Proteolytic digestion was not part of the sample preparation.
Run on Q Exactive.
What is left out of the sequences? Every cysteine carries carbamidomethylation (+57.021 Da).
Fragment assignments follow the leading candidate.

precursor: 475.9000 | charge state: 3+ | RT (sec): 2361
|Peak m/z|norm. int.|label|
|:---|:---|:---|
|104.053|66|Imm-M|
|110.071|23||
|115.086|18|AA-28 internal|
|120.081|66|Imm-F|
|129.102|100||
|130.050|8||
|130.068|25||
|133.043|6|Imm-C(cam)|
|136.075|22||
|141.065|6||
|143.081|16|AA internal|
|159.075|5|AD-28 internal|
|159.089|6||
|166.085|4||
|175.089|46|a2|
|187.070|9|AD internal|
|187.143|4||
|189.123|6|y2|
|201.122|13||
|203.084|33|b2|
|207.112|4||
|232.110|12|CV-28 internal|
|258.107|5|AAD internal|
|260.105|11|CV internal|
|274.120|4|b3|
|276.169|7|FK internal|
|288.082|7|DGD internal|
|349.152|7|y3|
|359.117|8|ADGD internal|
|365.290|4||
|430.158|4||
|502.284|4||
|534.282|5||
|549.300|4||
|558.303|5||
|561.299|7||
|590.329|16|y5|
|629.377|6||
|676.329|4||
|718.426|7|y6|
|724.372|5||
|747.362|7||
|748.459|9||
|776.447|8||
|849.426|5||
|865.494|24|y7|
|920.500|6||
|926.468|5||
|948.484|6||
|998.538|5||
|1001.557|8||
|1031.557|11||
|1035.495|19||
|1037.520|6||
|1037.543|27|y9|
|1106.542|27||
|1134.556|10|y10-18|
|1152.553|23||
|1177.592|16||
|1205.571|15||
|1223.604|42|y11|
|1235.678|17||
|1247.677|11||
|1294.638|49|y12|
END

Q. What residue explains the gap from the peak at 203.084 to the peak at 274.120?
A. gap=71.036; residue=alanine (A); residue mass=71.037

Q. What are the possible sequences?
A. MAADGDFKIKCVA [confident, 99%]